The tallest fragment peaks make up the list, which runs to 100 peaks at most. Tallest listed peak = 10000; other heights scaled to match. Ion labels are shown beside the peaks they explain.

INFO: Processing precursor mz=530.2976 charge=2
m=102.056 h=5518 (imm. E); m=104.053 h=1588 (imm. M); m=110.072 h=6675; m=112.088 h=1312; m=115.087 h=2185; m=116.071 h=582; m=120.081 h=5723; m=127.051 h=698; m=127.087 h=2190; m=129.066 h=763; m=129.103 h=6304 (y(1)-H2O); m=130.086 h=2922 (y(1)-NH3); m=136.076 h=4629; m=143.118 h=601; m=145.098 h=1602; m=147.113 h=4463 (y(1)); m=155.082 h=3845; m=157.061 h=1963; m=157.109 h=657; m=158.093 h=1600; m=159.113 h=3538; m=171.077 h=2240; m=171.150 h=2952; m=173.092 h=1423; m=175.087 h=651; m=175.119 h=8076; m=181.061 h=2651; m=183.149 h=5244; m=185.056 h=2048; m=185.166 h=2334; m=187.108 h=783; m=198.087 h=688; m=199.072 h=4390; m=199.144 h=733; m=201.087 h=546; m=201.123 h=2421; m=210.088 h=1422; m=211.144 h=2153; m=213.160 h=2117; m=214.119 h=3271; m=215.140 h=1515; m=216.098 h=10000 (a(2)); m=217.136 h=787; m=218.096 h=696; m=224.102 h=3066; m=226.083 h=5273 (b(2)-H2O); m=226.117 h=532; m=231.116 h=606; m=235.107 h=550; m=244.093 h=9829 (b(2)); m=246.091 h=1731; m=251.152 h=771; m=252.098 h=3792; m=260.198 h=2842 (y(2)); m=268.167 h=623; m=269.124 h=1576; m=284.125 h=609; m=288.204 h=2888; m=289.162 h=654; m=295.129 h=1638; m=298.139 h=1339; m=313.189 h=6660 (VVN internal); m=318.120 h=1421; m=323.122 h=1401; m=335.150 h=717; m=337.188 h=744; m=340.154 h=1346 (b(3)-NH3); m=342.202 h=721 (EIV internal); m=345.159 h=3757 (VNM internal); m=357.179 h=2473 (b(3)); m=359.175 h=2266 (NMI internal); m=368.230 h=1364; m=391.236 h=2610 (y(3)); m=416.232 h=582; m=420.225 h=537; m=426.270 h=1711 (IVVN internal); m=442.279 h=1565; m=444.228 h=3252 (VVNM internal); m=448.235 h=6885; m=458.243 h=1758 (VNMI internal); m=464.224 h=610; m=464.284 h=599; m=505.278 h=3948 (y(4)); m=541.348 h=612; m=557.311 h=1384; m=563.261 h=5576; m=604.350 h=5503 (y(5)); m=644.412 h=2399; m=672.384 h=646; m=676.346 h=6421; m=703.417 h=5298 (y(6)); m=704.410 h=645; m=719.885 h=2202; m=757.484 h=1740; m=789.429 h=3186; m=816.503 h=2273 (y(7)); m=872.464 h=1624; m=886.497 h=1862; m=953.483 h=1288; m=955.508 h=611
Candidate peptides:
  NEIVVNMIK: high, 99%
Mods: none; Chemical formula: C46H82N12O14S; Intensity explained: 37%; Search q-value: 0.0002; From protein: Fatty acid synthase subunit beta (cel-2, V5IMJ4); Stretches of unproven order: N1-E2

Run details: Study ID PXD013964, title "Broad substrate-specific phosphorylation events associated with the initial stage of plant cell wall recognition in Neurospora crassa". The sample comes from Neurospora crassa. Mycelia lysed, reduced, alkylated, trypsin digested, C18 desalted; 200 µg peptides enriched for phosphopeptides by Fe3+-NTA IMAC; label-free LC-MS/MS on Q Exactive (HF) for global and phospho-proteome. Conditions of this sample: strain: FGSC 2489; genotype: wild type; medium: Vogel's salts, pre-grown on 2% sucrose; treatment: cellobiose; dose: 0.5%; time: 2 minute. Proteolytic enzyme: trypsin.